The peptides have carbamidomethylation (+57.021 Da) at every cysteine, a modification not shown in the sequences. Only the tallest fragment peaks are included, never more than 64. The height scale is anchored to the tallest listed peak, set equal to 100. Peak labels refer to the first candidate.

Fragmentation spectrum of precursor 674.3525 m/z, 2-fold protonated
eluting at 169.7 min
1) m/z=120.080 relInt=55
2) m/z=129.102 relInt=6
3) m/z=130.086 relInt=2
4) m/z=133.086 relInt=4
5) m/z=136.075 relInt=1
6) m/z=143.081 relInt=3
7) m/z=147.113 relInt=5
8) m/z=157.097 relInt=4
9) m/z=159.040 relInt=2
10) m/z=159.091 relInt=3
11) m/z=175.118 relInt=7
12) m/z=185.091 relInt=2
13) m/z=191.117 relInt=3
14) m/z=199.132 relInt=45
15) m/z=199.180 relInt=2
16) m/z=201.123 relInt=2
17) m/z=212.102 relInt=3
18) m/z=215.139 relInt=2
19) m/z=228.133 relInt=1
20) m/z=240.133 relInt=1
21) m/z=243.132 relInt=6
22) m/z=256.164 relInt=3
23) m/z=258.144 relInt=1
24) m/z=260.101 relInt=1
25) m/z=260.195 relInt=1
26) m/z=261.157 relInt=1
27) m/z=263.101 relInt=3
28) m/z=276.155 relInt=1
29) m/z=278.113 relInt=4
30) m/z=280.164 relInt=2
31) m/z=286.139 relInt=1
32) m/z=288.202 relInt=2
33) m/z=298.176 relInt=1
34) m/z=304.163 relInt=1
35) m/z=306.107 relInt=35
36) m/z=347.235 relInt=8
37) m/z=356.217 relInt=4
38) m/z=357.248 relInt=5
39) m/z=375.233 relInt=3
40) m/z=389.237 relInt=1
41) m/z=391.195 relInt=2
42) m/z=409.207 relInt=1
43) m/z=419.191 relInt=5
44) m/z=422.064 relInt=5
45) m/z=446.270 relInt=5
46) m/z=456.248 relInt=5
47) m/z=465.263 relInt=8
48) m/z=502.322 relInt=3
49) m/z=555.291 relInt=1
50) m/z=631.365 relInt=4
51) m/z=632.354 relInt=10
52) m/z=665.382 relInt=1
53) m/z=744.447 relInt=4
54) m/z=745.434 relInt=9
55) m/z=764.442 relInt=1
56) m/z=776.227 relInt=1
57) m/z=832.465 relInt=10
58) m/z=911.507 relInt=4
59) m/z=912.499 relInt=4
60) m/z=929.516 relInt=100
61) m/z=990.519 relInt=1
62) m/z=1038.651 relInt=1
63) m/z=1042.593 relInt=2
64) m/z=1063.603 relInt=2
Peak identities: y1 175.118; y2 288.202; y3 375.233; y4 446.270; y5 632.354; y6 745.434; y7 832.465; y8 929.516; y8++ 465.263; y9 1042.593; b1 159.040; b2 306.107; b3 419.191; y8-H2O 911.507; y8-NH3 912.499; a2 278.113; a3 391.195; internal PS-CO 157.097; internal PS 185.091; internal SL 201.123; internal FL 261.157; internal LPS-H2O 280.164; internal LPS 298.176; internal PSLWA 555.291; imm(F) 120.080; imm(W) 159.091
Assignment: [Carbamyl]-DFLPSLWASIR
Estimated probability: 99%
Not ruled out: -
PTMs: carbamylation on the N-terminus
Chemical formula: C63H94N16O17
Precursor error: -5.8 ppm
Matched intensity: 66%
Cleavages seen: 10 of 10
Measured neutral mass: 1346.690 Da
Order not shown by the fragments: none

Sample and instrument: Material from Homo sapiens was analysed. Sample conditions: run type: fraction series; strain: HEK293; material: cells; dose: 1 mg peptide; fraction: 01. Digestion of the proteins employed trypsin. Which fragmentation method? HCD.